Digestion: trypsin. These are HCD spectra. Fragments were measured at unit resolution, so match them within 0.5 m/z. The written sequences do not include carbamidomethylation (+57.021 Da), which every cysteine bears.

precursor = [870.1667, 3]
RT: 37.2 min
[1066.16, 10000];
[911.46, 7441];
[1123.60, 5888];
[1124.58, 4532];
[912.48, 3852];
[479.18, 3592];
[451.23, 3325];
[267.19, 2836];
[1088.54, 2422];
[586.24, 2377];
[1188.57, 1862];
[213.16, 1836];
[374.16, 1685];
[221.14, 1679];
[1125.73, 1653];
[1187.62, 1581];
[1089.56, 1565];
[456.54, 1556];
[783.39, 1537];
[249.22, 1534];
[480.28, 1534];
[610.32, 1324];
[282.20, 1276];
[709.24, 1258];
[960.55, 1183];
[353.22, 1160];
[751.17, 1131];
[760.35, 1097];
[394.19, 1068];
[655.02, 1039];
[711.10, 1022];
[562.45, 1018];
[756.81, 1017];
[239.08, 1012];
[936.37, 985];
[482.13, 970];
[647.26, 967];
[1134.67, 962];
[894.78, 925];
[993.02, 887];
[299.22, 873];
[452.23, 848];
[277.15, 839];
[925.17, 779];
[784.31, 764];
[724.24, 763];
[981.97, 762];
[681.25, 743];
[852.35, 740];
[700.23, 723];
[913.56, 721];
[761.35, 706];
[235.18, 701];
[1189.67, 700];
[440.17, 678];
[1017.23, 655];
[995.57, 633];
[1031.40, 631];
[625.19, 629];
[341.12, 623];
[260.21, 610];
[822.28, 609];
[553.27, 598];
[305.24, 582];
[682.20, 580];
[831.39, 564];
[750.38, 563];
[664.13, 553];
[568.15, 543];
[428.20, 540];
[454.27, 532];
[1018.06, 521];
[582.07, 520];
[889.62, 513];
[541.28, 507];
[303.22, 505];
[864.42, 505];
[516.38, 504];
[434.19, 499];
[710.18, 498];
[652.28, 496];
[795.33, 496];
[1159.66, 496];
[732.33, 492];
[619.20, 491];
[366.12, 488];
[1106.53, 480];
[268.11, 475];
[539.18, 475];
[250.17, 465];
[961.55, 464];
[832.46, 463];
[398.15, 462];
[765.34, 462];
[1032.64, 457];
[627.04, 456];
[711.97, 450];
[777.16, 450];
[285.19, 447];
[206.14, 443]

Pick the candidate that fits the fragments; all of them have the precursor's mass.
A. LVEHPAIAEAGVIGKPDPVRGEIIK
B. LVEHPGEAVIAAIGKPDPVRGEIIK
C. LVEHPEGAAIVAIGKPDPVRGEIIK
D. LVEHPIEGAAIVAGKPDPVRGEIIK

Answer: A
Looking at matched b and y ions, we get 23 for A, 11 for B, 12 for C and 11 for D.

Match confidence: high, 99%
Peak identities:
213.16 → b2
260.21 → y2
451.23 → a4
456.54 → y8++
479.18 → b4
480.28 → b4 isotope
541.28 → y5-H2O
562.45 → y10++
647.26 → b6
655.02 → y12++ or y19+++
760.35 → b7
831.39 → b8
911.46 → y8
912.48 → y8 isotope
925.17 → y18++
960.55 → b9
961.55 → b9 isotope
1088.54 → b11
1089.56 → b11 isotope
1123.60 → y10
1124.58 → y10 isotope
1187.62 → b12